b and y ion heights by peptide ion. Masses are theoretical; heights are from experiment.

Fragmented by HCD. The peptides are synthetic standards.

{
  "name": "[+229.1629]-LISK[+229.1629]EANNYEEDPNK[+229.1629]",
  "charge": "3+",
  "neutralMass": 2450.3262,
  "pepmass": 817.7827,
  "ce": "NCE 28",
  "data": [[294.189,0.03,"y3^2"],[343.254,0.11,"b1"],[376.276,0.10,"y1"],[450.818,0.04,"b4^2"],[456.338,0.06,"b2"],[490.319,0.03,"y2"],[515.339,0.11,"b5^2"],[543.370,0.03,"b3"],[550.858,0.07,"b6^2"],[587.371,1.00,"y3"],[607.879,0.08,"b7^2"],[664.901,0.21,"b8^2"],[702.398,0.09,"y4"],[746.432,0.16,"b9^2"],[810.953,0.25,"b10^2"],[831.441,0.10,"y5"],[875.475,0.16,"b11^2"],[932.988,0.97,"b12^2"],[960.484,0.07,"y6"],[998.505,0.06,"y13^2"],[1038.536,0.02,"b14^2"],[1055.047,0.05,"y14^2"],[1123.547,0.03,"y7"],[1237.590,0.03,"y8"],[1422.670,0.02,"y10"]]
}

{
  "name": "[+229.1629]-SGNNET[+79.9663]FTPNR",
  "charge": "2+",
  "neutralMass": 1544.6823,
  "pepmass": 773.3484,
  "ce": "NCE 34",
  "data": [[175.119,0.88,"y1"],[289.162,0.08,"y2"],[317.202,0.37,"b1"],[374.224,0.08,"b2"],[386.215,1.00,"y3"],[487.262,0.53,"y4"],[488.267,0.21,"b3"],[602.310,0.28,"b4"],[634.331,0.92,"y5"],[731.352,0.58,"b5"]]
}

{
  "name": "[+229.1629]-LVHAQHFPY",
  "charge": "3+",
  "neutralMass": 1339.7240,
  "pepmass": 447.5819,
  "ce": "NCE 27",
  "data": [[182.081,0.01,"y1"],[279.134,1.00,"y2"],[290.194,0.11,"b3^2"],[325.713,0.03,"b4^2"],[343.254,0.06,"b1"],[389.742,0.21,"b5^2"],[426.202,0.06,"y3"],[442.323,0.24,"b2"],[458.272,0.83,"b6^2"],[531.806,0.23,"b7^2"],[579.382,0.11,"b3"],[650.419,0.18,"b4"],[762.357,0.02,"y6"],[778.477,0.52,"b5"],[915.536,0.02,"b6"]]
}

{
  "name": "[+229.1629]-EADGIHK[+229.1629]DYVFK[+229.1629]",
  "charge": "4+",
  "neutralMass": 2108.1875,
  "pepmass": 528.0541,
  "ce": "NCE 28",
  "data": [[262.176,0.04,"y2^2"],[359.213,0.02,"b1"],[376.276,0.22,"y1"],[403.905,0.30,"b7^3"],[426.724,0.23,"b6^2"],[430.250,0.01,"b2"],[442.247,1.00,"b8^3"],[465.611,0.38,"y7^3"],[496.601,0.96,"b9^3"],[503.306,0.02,"y8^3"],[522.313,0.80,"y9^3"],[523.344,0.86,"y2"],[529.624,1.00,"b10^3"],[545.277,0.48,"b3"],[578.647,0.12,"b11^3"],[584.335,0.02,"y11^3"],[602.298,0.19,"b4"],[605.353,0.02,"b7^2"],[622.413,0.30,"y3"],[629.384,0.37,"y6^2"],[662.867,0.05,"b8^2"],[697.913,0.15,"y7^2"],[715.382,0.24,"b5"],[744.398,0.05,"b9^2"],[785.476,0.15,"y4"],[793.933,0.03,"b10^2"],[900.503,0.12,"y5"]]
}

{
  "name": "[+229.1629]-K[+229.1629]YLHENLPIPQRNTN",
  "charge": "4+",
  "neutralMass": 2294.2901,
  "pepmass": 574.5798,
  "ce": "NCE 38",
  "data": [[133.061,0.05,"y1"],[294.218,0.03,"b1^2"],[334.216,0.15,"b4^3"],[365.186,0.16,"y6^2"],[375.749,0.07,"b2^2"],[377.231,0.22,"b5^3"],[415.245,1.00,"b6^3"],[432.291,0.32,"b3^2"],[452.940,0.17,"b7^3"],[485.290,0.04,"b8^3"],[500.821,0.49,"b4^2"],[504.252,0.02,"y4"],[565.342,0.35,"b5^2"],[587.428,0.03,"b1"],[622.364,0.84,"b6^2"],[632.311,0.06,"y5"],[678.906,0.23,"b7^2"],[727.432,0.02,"b8^2"],[729.364,0.70,"y6"],[750.491,0.01,"b2"],[773.410,0.01,"y13^2"],[842.448,0.03,"y7"],[863.576,0.03,"b3"],[939.501,0.14,"y8"]]
}

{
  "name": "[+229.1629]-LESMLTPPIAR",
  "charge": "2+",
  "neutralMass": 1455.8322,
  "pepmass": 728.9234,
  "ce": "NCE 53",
  "data": [[175.119,0.74,"y1"],[246.156,0.15,"y2"],[343.254,0.46,"b1"],[359.240,0.03,"y3"],[456.293,0.12,"y4"],[472.297,0.73,"b2"],[553.346,0.26,"y5"],[559.329,1.00,"b3"],[690.369,0.63,"b4"],[803.453,0.18,"b5"],[904.501,0.05,"b6"],[985.550,0.03,"y9"]]
}